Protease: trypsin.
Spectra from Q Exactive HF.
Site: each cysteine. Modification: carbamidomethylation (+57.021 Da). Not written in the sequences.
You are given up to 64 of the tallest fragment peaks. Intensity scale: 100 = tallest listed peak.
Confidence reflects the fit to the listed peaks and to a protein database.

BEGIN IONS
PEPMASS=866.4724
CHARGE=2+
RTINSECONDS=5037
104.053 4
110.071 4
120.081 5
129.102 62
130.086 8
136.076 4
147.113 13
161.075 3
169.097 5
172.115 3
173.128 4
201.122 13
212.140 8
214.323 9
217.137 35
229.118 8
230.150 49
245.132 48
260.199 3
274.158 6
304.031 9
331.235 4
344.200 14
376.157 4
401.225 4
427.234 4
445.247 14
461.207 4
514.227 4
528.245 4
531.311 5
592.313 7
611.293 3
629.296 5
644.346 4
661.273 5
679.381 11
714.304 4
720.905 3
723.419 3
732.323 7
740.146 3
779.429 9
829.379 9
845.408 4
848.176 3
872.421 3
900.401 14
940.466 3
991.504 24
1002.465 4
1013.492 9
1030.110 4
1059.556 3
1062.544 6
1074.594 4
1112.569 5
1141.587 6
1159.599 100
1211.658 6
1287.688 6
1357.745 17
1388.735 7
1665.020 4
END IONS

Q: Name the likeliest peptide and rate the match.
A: MLVTKPAPDFTAEAIK
Match confidence: confident

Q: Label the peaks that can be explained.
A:
147.113: y1
260.199: y2
331.235: y3
531.311: y5
779.429: y7
991.504: y9
1062.544: y10
1159.599: y11
1287.688: y12
644.346: y12 2+
1388.735: y13
245.132: b2
344.200: b3
445.247: b4
129.102: y1-H2O
130.086: y1-NH3
1141.587: y11-H2O
427.234: b4-H2O
723.419: b7-H2O
592.313: b11-H2O 2+
217.137: a2
169.097: internal PA
173.128: internal VT-CO
201.122: internal VT
212.140: internal TK-H2O
230.150: internal TK
528.245: internal PAPDF
629.296: internal PAPDFT
104.053: M immonium
120.081: F immonium

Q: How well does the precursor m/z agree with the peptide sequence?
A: By calculation the m/z is 866.4711, which means an error of +1.5 ppm.

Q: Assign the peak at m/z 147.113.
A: The identity of the m/z 147.113 peak is y1: the last residue (K), charge 1+.

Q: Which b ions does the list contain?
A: b2, b3 and b4.